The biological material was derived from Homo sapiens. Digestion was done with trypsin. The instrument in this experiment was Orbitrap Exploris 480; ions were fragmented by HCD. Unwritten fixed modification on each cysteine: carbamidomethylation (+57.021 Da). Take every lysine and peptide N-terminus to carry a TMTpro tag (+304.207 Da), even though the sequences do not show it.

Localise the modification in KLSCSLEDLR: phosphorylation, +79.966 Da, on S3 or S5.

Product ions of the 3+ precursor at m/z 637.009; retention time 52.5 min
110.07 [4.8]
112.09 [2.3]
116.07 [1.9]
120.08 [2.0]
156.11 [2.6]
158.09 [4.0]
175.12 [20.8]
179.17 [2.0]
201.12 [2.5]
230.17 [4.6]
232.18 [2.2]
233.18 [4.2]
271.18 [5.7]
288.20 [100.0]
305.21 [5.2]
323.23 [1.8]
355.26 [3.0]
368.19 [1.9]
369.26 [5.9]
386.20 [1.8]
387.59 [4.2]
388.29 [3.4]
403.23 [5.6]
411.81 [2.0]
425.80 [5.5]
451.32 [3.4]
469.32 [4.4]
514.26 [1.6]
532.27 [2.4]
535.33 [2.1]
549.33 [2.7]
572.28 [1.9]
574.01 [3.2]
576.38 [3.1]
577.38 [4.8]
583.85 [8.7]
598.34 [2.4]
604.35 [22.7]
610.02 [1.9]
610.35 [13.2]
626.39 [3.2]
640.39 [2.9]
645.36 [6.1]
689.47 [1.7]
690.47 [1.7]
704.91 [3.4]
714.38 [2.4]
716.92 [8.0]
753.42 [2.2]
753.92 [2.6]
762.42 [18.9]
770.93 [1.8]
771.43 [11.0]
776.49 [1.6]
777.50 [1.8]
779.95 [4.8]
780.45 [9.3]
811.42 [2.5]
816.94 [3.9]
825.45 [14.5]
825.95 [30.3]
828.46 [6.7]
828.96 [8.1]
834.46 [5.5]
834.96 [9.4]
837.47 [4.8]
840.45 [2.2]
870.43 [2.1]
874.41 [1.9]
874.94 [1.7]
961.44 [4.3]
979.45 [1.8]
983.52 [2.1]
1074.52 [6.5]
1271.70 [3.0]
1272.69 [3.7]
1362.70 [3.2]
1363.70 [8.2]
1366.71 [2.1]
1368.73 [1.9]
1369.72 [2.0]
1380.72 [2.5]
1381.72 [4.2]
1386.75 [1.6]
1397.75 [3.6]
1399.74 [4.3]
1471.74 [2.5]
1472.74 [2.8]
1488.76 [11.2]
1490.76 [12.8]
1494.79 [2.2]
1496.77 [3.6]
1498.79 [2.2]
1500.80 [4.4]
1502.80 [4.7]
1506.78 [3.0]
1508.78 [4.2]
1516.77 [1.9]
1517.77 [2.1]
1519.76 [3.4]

The modification is on S5: KLSCS(+79.97)LEDLR. Compatible with b3++ at 469.32 and b4++ at 549.33: S5. Not compatible: S3.

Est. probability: 99%
Matched peaks: 112.09 immonium R-NH3, 158.09 y1-NH3, 175.12 y1, 201.12 int LS, 271.18 y2-NH3, 288.20 y2, 305.21 intact tag, 369.26 b1++, 386.20 y3-NH3, 403.23 y3, 425.80 b2++, 469.32 b3++, 514.26 y4-H2O, 532.27 y4, 549.33 b4++, 583.85 b5-H3PO4++, 604.35 p-H3PO4+++, 640.39 b6-H3PO4++, 645.36 y5, 704.91 b7-H3PO4++, 714.38 y6-H3PO4, 762.42 b8-H3PO4++, 811.42 b8++, 874.41 y7-H3PO4, 961.44 y8-H3PO4, 1074.52 y9-H3PO4, 1506.78 b7